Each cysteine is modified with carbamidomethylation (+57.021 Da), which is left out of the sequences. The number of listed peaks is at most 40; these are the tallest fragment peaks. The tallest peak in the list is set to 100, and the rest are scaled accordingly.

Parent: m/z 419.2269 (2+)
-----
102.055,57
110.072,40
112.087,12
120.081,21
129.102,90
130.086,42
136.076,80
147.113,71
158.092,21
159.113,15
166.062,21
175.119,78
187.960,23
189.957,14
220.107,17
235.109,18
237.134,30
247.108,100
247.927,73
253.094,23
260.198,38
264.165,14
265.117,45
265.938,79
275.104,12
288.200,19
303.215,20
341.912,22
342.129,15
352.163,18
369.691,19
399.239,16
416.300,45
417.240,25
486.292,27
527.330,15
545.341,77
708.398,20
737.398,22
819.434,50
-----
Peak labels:
y_1-18	129.102
y_1	147.113
immonium E	102.055
y_1-17	130.086
immonium H	110.072
y_2	260.198
b_2	237.134
y_4	486.292
y_6^2+	369.691
b_3	352.163
Putative peptide: VHDPEIK
Match probability: 95%
Could also be: none found
Mods: none | Formula: C37H60N10O12 | Matched intensity: 30% | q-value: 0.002 | Observed mass: 836.439 Da | Order taken from the database: P4-E5

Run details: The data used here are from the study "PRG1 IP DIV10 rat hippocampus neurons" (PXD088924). Species: Rattus norvegicus. Recorded for this sample: material: primary hippocampal neurons, immunoprecipitate; time: 10 days in vitro. Digest: trypsin. Source instrument: Q Exactive HF-X. Fragment m/z values are singly charged equivalents where a charge could be assigned, and as recorded otherwise.